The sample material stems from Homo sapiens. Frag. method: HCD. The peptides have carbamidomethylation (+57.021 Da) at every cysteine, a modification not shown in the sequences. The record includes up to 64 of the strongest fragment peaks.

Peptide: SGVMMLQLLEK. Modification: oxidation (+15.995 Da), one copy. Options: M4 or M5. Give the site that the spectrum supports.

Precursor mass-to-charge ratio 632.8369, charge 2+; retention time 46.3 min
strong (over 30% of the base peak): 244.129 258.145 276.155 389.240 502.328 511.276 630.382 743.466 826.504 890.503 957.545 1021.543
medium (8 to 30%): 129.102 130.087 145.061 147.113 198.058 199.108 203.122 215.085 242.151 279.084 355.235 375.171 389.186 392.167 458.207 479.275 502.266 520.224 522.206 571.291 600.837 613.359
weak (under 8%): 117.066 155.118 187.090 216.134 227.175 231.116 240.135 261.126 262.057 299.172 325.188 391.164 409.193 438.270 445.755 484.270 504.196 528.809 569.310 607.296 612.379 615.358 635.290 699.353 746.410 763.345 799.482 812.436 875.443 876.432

The observation of b(4) at 375.171, y(7)^2+ at 445.755 and y(7) at 890.503 is consistent with M5 and inconsistent with M4. The modification is placed on M5, which gives SGVMM[+15.9949]LQLLEK.

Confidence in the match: very strong
Ions assigned: 147.11 = y(1), 276.16 = y(2), 389.24 = y(3), 502.33 = y(4), 630.38 = y(5), 743.47 = y(6), 890.50 = y(7), 445.76 = y(7)^2+, 1021.54 = y(8), 511.28 = y(8)^2+, 145.06 = b(2), 244.13 = b(3), 375.17 = b(4), 522.21 = b(5), 635.29 = b(6), 763.35 = b(7), 876.43 = b(8), 129.10 = y(1)-18, 130.09 = y(1)-17, 258.15 = y(2)-18, 613.36 = y(5)-17, 826.50 = y(7)-64, 957.55 = y(8)-64, 479.28 = y(8)-64^2+, 502.27 = y(8)-18^2+, 458.21 = b(5)-64, 504.20 = b(5)-18, 571.29 = b(6)-64, 699.35 = b(7)-64, 812.44 = b(8)-64, 117.07 = a(2), 216.13 = a(3), 607.30 = a(6), 600.84 = p-64^2+, 203.12 = int VM-28, 227.18 = int LL, 231.12 = int VM, 242.15 = int LQ, 261.13 = int M[+15.9949]L, 279.08 = int MM[+15.9949], 355.24 = int LQL, 389.19 = int M[+15.9949]LQ, 392.17 = int MM[+15.9949]L, 520.22 = int MM[+15.9949]LQ